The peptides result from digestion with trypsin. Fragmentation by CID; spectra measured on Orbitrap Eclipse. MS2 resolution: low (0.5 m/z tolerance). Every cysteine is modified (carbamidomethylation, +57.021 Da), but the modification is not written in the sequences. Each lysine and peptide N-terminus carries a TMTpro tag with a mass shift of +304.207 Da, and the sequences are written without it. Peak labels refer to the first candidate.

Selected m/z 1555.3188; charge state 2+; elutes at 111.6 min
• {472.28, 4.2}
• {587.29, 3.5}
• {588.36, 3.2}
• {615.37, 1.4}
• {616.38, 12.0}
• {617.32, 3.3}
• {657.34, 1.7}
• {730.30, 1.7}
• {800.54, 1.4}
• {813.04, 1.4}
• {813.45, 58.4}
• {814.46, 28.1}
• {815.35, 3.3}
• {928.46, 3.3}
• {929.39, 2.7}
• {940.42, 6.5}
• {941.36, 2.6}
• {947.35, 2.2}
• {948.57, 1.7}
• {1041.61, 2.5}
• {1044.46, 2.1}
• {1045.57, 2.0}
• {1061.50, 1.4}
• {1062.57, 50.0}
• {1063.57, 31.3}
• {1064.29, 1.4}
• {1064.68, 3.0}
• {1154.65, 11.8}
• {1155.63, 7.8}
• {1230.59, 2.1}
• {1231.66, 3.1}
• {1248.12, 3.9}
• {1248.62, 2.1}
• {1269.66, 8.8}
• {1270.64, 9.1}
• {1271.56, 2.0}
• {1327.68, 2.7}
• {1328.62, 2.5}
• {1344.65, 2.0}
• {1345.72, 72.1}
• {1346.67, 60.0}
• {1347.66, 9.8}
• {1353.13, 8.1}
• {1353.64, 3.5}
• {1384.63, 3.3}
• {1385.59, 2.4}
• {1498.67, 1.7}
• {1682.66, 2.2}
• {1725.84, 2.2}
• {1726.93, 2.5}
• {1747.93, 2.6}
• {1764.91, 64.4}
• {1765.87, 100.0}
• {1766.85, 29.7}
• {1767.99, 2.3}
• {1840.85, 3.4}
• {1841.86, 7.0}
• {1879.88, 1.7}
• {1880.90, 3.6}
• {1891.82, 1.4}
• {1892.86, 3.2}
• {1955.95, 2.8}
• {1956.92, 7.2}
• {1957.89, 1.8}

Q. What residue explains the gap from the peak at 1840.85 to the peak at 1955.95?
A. Gap: 115.10 | Match: aspartate (D) | Residue mass: 115.03

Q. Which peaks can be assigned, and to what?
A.
472.28  y4
587.29  y5 +D
813.45  y7 +PE
928.46  y8 +D
1041.61  y9 +L
1154.65  y10 +L
1269.66  y11 +D
1384.63  y12 +D
1764.91  y16
940.42  y17++ +D
1353.13  y25++
616.38  b3 +TPL
800.54  b5 +PS
1062.57  b7 +FD
1230.59  b9 +PA
1345.72  b10 +D
1725.84  b14
1840.85  b15 +D
1955.95  b16 +D
1747.93  y16-NH3
1044.46  b7-H2O
1327.68  b10-H2O
617.32  b3 isotope
814.46  y7 isotope
1063.57  b7 isotope
1346.67  b10 isotope
1385.59  y12 isotope
1726.93  b14 isotope

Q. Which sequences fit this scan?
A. TPLPSFDPADPLGIDDLLDPEDLAIR
Reliability: 0.99

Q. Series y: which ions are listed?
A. y4, y5, y7, y8, y9, y10, y11, y12, y16, y17 and y25.

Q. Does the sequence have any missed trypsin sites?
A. There are none.

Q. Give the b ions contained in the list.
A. b3, b5, b7, b9, b10, b14, b15 and b16.